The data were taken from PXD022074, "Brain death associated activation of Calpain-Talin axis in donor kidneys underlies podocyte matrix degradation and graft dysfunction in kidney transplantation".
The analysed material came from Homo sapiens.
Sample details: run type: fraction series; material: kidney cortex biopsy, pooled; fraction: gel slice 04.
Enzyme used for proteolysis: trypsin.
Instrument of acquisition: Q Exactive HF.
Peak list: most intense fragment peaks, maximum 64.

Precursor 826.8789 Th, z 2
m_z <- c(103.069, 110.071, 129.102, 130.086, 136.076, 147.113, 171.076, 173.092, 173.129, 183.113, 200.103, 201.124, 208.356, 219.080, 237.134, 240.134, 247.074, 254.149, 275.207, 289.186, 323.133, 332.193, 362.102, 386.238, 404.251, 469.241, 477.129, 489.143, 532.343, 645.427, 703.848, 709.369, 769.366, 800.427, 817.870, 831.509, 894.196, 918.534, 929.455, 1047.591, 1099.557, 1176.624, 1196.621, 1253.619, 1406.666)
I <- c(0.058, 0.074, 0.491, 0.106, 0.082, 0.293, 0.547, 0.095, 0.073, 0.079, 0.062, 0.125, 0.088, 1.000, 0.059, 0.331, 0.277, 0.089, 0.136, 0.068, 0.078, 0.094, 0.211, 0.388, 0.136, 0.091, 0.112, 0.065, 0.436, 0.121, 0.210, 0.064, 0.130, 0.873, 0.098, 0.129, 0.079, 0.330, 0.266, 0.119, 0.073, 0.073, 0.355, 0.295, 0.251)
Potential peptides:
  DMDDEESWIKEKK 99%
Modifications: none
Calculated mass: 1651.7400 Da
Error: +2.0 ppm
Matched intensity: 55%
Source protein: Spectrin alpha chain, non-erythrocytic 1 (SPTAN1, Q13813)
Precursor neutral mass: 1651.743 Da
Order not shown by the fragments: none
Peak assignments:
219.08 → a2
129.10 → y1-H2O
532.34 → y4
386.24 → y3-H2O
918.53 → y7
147.11 → y1
247.07 → b2
1406.67 → y11
362.10 → b3
703.85 → y11 2+
404.25 → y3
275.21 → y2
769.37 → y12 2+
831.51 → y6
645.43 → y5
1047.59 → y8
477.13 → b4
130.09 → y1-NH3
817.87 → precursor-H2O 2+
1176.62 → y9
489.14 → internal-DDEE